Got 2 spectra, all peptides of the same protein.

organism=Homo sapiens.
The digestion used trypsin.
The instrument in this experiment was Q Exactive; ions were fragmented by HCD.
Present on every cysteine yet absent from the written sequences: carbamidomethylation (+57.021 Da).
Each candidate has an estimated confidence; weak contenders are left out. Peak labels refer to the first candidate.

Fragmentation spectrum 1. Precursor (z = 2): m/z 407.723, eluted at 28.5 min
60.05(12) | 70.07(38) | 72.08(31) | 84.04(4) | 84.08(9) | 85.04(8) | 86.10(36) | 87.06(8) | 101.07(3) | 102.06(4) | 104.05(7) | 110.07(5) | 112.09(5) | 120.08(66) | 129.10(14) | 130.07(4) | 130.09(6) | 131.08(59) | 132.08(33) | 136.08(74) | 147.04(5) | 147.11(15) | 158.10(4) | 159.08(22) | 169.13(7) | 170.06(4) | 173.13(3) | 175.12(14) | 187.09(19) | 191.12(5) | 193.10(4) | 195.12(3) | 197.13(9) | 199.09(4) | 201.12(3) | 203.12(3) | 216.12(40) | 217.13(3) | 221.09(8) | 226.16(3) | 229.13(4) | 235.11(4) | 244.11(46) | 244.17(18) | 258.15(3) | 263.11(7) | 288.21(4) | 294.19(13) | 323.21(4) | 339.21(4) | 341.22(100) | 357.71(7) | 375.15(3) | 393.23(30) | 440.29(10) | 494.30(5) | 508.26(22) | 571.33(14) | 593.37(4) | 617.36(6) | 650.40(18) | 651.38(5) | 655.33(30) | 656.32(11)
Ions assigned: y1 = 147.11, y2 = 244.17, y3 = 341.22, y4 = 440.29, y5 = 571.33, b2 = 244.11, b3 = 375.15, y1-H2O = 129.10, y1-NH3 = 130.09, y2-H2O = 226.16, y3-H2O = 323.21, a2 = 216.12, internal VPP = 294.19, imm. P = 70.07, imm. V = 72.08, imm. K-NH3 = 84.08, imm. M = 104.05
Best match: GWMVPPK
Est. probability: 0.98

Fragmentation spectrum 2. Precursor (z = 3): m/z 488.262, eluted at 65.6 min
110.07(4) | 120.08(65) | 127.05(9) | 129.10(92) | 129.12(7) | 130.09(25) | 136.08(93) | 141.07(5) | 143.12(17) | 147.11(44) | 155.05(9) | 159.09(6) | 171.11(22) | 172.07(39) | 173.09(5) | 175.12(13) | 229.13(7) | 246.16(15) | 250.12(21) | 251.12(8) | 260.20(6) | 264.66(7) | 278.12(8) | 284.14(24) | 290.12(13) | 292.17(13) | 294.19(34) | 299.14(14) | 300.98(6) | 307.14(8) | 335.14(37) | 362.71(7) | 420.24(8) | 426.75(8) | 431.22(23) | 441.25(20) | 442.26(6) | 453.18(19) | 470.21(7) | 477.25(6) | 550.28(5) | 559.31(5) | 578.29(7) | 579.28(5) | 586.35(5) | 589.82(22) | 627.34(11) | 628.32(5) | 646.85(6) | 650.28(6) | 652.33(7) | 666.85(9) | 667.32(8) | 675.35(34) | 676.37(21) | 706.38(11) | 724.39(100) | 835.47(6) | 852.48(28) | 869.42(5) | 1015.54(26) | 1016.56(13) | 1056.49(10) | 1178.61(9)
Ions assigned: y1 = 147.11, y2 = 294.19, y3 = 441.25, y4 = 627.34, y5 = 724.39, y6 = 852.48, y6^2+ = 426.75, y7 = 1015.54, y8 = 1178.61, y8^2+ = 589.82, y10^2+ = 675.35, b2 = 171.11, y1-H2O = 129.10, y1-NH3 = 130.09, y6-NH3 = 835.47, a2 = 143.12, internal GN = 172.07, internal NY-CO = 250.12, internal NY = 278.12, internal PW = 284.14, internal YK = 292.17, internal GNY = 335.14, imm. F = 120.08, imm. Y = 136.08, imm. W = 159.09
Best match: IGNYYKPWFFK
Est. probability: 0.99

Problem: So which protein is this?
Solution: Delta(24)-sterol reductase (DHCR24, Q15392).

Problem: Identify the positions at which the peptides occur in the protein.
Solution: IGNYYKPWFFK (296-306), GWMVPPK (356-362).

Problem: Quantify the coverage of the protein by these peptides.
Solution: The peptides include 18 of the 516 residues of the protein (3%).